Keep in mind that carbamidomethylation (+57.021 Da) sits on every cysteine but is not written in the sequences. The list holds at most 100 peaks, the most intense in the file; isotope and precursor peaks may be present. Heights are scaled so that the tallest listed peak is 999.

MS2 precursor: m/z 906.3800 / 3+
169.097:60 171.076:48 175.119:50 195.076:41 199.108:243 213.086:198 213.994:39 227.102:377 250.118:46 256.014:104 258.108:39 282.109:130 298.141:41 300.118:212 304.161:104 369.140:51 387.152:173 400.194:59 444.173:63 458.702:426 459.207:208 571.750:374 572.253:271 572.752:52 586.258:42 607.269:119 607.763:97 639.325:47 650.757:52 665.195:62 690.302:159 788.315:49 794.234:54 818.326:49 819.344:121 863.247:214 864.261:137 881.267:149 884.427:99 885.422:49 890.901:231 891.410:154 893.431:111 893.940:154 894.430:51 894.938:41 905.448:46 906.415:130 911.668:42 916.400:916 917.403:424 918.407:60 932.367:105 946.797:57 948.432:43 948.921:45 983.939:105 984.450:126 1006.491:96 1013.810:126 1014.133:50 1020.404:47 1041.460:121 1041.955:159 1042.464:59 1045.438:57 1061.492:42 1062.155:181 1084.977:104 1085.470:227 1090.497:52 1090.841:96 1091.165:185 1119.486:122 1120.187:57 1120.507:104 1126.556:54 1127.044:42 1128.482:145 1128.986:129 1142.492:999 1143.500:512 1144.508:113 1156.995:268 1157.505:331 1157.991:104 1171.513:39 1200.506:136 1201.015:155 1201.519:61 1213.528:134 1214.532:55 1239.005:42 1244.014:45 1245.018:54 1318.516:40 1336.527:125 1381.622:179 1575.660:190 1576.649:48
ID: (+42.01)-STSSGSSDADQRDPAAPEPEEQEER
Chance of being right: 99%
Share of listed intensity explained: 72%
Bonds covered: 18 of 24
Residues the ladder does not order: S1-T2, Q11-D13, P14-A15, E21-E23
Peaks accounted for:
ion	m/z
int(PA)	169.097
y1	175.119
int(PE-CO)	199.108
b2-H2O	213.086
int(PE)	227.102
int(EQ)	258.108
int(APE)	298.141
b3-H2O	300.118
y2	304.161
b4-H2O	387.152
int(DQR)	400.194
b5-H2O	444.173
y7++	458.702
y7++ isotope	459.207
y9++	571.750
y9++ isotope	572.253
y9++ 2nd isotope	572.752
y10++	607.269
y5	690.302
b16++	788.315
y6	819.344
y15++	890.901
y15++ isotope	891.410
y7	916.400
y7 isotope	917.403
y7 2nd isotope	918.407
y16++	948.432
y17++	983.939
y18++	1041.460
y18++ isotope	1041.955
y18++ 2nd isotope	1042.464
y8	1045.438
y19++	1084.977
y19++ isotope	1085.470
y20-H2O++	1119.486
y20++	1128.482
y20++ isotope	1128.986
y9	1142.492
y9 isotope	1143.500
y9 2nd isotope	1144.508
y21++	1156.995
y21++ isotope	1157.505
y22++	1200.506
y22++ isotope	1201.015
y22++ 2nd isotope	1201.519
y10	1213.528
y10 isotope	1214.532
y23++	1244.014
b13-H2O	1318.516
b13	1336.527
y12	1381.622
b16	1575.660

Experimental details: The sample was prepared from Homo sapiens. The peptide ions were fragmented by HCD.